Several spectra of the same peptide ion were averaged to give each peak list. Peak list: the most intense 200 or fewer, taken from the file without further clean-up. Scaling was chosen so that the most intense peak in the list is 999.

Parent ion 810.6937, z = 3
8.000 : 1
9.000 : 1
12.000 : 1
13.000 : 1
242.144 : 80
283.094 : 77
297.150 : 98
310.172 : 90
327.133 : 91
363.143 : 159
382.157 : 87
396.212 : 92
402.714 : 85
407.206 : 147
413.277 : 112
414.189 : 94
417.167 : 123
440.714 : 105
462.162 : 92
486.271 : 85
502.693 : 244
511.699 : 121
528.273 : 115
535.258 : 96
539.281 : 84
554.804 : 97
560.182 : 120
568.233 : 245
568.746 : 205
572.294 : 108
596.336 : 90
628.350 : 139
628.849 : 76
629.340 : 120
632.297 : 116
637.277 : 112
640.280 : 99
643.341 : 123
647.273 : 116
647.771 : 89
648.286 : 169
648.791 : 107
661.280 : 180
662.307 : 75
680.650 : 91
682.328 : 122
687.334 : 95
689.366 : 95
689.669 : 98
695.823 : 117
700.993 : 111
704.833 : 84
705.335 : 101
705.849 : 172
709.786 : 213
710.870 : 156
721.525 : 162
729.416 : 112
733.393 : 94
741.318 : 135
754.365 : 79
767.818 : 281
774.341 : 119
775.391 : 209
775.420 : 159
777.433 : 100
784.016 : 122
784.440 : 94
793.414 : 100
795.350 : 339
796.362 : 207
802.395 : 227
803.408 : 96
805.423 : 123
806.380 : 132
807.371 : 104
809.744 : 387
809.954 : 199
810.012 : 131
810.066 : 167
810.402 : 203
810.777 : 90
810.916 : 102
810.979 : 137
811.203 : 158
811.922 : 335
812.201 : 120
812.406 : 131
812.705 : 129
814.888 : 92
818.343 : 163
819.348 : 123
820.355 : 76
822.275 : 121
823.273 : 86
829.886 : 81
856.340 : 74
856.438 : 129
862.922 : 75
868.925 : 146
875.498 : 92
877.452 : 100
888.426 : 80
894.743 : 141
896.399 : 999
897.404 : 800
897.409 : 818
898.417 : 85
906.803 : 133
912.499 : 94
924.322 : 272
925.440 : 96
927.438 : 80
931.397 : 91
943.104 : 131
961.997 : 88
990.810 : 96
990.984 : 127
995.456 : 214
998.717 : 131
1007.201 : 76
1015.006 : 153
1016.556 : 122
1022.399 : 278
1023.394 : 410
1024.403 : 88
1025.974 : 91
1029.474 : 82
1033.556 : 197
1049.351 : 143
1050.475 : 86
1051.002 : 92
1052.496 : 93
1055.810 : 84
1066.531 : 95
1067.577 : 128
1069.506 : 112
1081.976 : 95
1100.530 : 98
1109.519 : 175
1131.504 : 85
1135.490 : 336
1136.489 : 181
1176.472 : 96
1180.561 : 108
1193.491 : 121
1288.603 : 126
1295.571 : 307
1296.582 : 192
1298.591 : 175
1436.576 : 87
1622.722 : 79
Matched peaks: 414.189 = LGEN internal | 462.162 = b7++ | 502.693 = b8-H2O++ | 511.699 = b8++ | 560.182 = b4+ | 568.233 = b9++ | 648.286 = y11++ | 648.791 = y11++ iso1 | 661.280 = b11++ | 695.823 = y12-H2O++ | 704.833 = y12++ | 705.335 = y12++ iso1 | 705.849 = y12++ iso2 | 709.786 = b12-NH3++ | 754.365 = y13++ | 767.818 = b13++ | 795.350 = y6+ | 796.362 = y6+ iso1 | 818.343 = b14++ | 822.275 = b6+ | 823.273 = b6+ iso1 | 896.399 = y7+ | 897.404 = y7+ iso1 | 897.409 = y7+ iso1 | 898.417 = y7+ iso2 | 927.438 = y16-NH3++ | 995.456 = y8+ | 1022.399 = b8+ | 1109.519 = y9+ | 1135.490 = b9+ | 1136.489 = b9+ iso1 | 1295.571 = y11+ | 1296.582 = y11+ iso1
ID: HDFC(+57.02)FDTVLGENVTNDEVYR, probability 90%
Modifications: carbamidomethylation on C4
Monoisotopic mass: 2429.0594 Da
Explained intensity: 36%
Bonds covered: 9 of 19

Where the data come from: The sample was prepared from Zea mays. For these spectra the fragmentation method was CID.